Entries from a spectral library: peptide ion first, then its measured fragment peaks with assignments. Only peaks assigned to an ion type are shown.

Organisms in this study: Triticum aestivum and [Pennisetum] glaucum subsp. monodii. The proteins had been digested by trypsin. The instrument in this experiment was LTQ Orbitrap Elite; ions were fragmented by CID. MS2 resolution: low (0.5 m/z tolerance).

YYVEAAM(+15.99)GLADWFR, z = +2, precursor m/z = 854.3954
mz=508.5, h=42, annotation=y3
mz=623.5, h=68, annotation=y4
mz=694.4, h=84, annotation=y5
mz=695.4, h=34, annotation=y5 13C
mz=697.5, h=17, annotation=b6
mz=807.7, h=30, annotation=y6
mz=826.4, h=33, annotation=b7-H2O
mz=864.7, h=61, annotation=y7
mz=865.8, h=28, annotation=y7 13C
mz=996.7, h=17, annotation=b9-H2O
mz=1011.6, h=100, annotation=y8
mz=1012.6, h=32, annotation=y8 13C
mz=1082.5, h=72, annotation=y9
mz=1083.5, h=33, annotation=y9 13C
mz=1085.7, h=47, annotation=b10
mz=1153.7, h=53, annotation=y10
mz=1200.8, h=20, annotation=b11
mz=1282.6, h=63, annotation=y11
mz=1283.7, h=19, annotation=y11 13C
mz=1381.8, h=29, annotation=y12
Confidence: 99%

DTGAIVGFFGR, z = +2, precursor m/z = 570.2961
mz=232.3, h=3, annotation=y2
mz=274.2, h=5, annotation=b3
mz=317.2, h=4, annotation=a4
mz=327.2, h=3, annotation=b4-H2O
mz=345.2, h=26, annotation=b4
mz=379.4, h=13, annotation=y3
mz=440.2, h=9, annotation=b5-H2O
mz=441.3, h=4, annotation=b5-H2O 13C
mz=458.2, h=46, annotation=b5
mz=459.4, h=8, annotation=b5 13C
mz=526.3, h=21, annotation=y4
mz=527.4, h=8, annotation=y4 13C
mz=539.3, h=22, annotation=b6-H2O
mz=540.3, h=6, annotation=b6-H2O 13C
mz=583.4, h=100, annotation=y5
mz=584.4, h=32, annotation=y5 13C
mz=596.4, h=4, annotation=b7-H2O
mz=614.4, h=7, annotation=b7
mz=682.5, h=85, annotation=y6
mz=683.5, h=24, annotation=y6 13C
mz=761.4, h=5, annotation=b8
mz=795.6, h=22, annotation=y7
mz=796.7, h=9, annotation=y7 13C
mz=923.5, h=7, annotation=y9
mz=924.4, h=4, annotation=y9 13C
Confidence: 99%